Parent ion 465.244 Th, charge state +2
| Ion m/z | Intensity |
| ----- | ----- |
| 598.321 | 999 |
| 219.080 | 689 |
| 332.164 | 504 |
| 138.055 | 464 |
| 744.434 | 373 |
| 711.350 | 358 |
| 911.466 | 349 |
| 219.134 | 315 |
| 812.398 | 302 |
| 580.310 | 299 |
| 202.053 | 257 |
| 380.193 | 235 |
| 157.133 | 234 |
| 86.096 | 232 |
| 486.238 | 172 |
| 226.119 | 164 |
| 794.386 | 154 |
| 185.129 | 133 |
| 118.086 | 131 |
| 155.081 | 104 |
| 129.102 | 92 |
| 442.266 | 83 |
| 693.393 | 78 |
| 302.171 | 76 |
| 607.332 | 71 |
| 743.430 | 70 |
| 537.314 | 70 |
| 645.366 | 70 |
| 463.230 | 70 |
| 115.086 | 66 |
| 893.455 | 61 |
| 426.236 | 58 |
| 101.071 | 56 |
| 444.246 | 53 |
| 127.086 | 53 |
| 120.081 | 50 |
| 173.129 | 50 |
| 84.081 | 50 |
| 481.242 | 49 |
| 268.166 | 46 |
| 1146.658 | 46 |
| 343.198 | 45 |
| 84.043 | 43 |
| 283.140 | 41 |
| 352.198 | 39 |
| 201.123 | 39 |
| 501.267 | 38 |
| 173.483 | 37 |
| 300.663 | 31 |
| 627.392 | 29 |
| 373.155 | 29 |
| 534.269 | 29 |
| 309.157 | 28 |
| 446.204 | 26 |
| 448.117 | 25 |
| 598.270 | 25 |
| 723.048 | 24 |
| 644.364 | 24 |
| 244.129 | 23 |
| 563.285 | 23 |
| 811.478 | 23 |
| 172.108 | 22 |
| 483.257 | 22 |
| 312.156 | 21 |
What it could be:
1. AM[+15.9949]IPGPQTV (prob. 99%)
Monoisotopic mass: 928.4688 Da; Cleavages seen: 6 of 8; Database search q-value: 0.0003
What each peak is: 118.086 is y1, 219.134 is y2, 444.246 is y4, 501.267 is y5, 598.321 is y6, 219.080 is b2, 332.164 is b3, 486.238 is b5, 711.350 is b7, 812.398 is b8, 201.123 is y2-H2O, 426.236 is y4-H2O, 483.257 is y5-H2O, 580.310 is y6-H2O, 693.393 is y7-H2O, 155.081 is b2-CH4SO, 268.166 is b3-CH4SO, 794.386 is b8-H2O, 226.119 is internal PQ, 283.140 is internal GPQ, 380.193 is internal PGPQ, 481.242 is internal PGPQT, 84.043 is Imm-Q-NH3, 86.096 is Imm-L/I, 101.071 is Imm-Q

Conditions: Derived from Homo sapiens. Conditions of this sample: run type: fraction series; strain: SK-N-MC expressing HLA-A*02:01; material: cells; health: Ewing sarcoma; treatment: untreated; extract: HLA class I peptides (bb7.2 immunoprecipitation); fraction: 7. The experiment did not involve protease digestion of the sample. Which instrument? Orbitrap Fusion.